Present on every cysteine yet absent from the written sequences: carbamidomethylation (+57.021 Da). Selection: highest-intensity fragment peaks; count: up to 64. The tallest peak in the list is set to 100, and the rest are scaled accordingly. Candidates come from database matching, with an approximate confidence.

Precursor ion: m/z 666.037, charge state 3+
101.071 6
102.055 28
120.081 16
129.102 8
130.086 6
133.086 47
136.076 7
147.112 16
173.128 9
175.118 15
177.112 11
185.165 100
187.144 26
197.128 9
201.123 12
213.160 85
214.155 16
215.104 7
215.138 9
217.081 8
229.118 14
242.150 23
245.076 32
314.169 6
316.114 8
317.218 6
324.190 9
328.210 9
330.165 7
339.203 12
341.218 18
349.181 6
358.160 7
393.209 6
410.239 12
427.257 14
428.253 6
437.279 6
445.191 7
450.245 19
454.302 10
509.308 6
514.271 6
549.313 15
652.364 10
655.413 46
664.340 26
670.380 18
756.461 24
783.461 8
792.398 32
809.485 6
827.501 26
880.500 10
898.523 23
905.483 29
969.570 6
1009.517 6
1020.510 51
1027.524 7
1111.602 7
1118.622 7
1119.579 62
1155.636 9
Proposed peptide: QLVISEIDEAAATPLQAVK
How sure: confident, 99%
Modified residues: none
Molecular formula: C88H150N22O30
Calculated mass: 1995.0888 Da
Share of listed intensity explained: 34%
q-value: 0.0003
Protein's organism: Arabidopsis thaliana
Peptide ends: one end was not made by the enzyme
Peak labels:
- 101.07: a1
- 102.06: imm(E)
- 129.10: y1-H2O
- 130.09: y1-NH3
- 147.11: y1
- 214.16: a2
- 242.15: b2
- 316.11: internal DEA
- 317.22: y3
- 324.19: b3-NH3
- 328.21: y6^2+
- 330.17: internal ISE
- 339.20: internal PLQ
- 341.22: b3
- 358.16: internal EID
- 410.24: internal PLQA
- 428.25: y4-NH3
- 437.28: b4-NH3
- 445.19: internal SEID
- 454.30: b4
- 509.31: internal PLQAV
- 652.36: b6-H2O
- 655.41: y6
- 670.38: b6
- 756.46: y7
- 783.46: b7
- 809.49: y8-H2O
- 827.50: y8
- 969.57: y10
- 1009.52: b9-H2O
- 1027.52: b9

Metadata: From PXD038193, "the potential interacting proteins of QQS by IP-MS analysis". Organism: Arabidopsis thaliana. Sample conditions: material: anthers; time: flower stage 12-15; genotype: wild type; extract: anti-FLAG immunoprecipitation. The sample was digested using trypsin. For these measurements the instrument was LTQ and fragmentation was done by HCD.